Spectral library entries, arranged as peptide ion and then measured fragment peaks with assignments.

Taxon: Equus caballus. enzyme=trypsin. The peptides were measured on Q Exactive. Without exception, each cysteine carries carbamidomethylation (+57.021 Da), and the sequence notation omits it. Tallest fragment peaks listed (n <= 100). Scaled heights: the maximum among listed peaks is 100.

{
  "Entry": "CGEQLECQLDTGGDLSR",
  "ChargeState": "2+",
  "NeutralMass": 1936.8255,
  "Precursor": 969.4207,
  "productMz": [133.043, 138.055, 168.066, 175.119, 204.087, 218.060, 294.182, 300.156, 347.102, 364.128, 375.235, 376.117, 475.160, 604.303, 705.354, 820.380, 933.460, 1061.518, 1221.554, 1350.593, 1463.676],
  "RelativeIntensity": [24, 100, 38, 55, 38, 43, 33, 31, 77, 31, 42, 14, 31, 29, 68, 45, 39, 34, 45, 40, 29],
  "label": ["a1", "", "", "y1", "", "b2", "", "", "b3", "", "y3", "", "b4", "y6", "y7", "y8", "y9", "y10", "y11", "y12", "y13"]
}
Certainty: very high, 99%

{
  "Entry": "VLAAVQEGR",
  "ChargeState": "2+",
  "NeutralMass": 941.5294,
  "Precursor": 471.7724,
  "productMz": [130.065, 130.086, 136.076, 143.081, 143.118, 147.113, 157.133, 158.092, 159.092, 170.096, 175.119, 183.113, 183.149, 185.129, 185.165, 197.128, 201.123, 211.144, 213.160, 215.114, 228.134, 229.118, 232.140, 242.150, 244.165, 255.145, 256.165, 257.161, 258.108, 269.165, 274.187, 284.197, 297.160, 341.219, 361.182, 396.897, 436.235, 454.244, 489.241, 505.274, 561.300, 584.315, 588.310, 602.326, 659.347, 713.360, 715.412, 730.384, 843.468],
  "RelativeIntensity": [5, 4, 15, 3, 6, 7, 6, 16, 9, 12, 91, 5, 5, 7, 74, 4, 49, 4, 45, 4, 6, 28, 23, 6, 3, 4, 4, 9, 4, 43, 4, 11, 8, 6, 7, 5, 8, 11, 21, 9, 3, 3, 23, 63, 32, 4, 7, 100, 11],
  "label": ["", "", "", "int. AA", "", "", "int. LA-CO", "y1-NH3", "", "", "y1", "", "", "int. LA", "a2", "", "", "", "b2", "y2-NH3", "int. VQ", "", "y2", "int. AAV", "", "", "int. LAA", "", "int. QE", "", "", "b3", "", "", "y3", "", "", "", "y4", "", "", "", "y5", "", "y6", "y7-NH3", "", "y7", "y8"]
}
Certainty: very high, 99%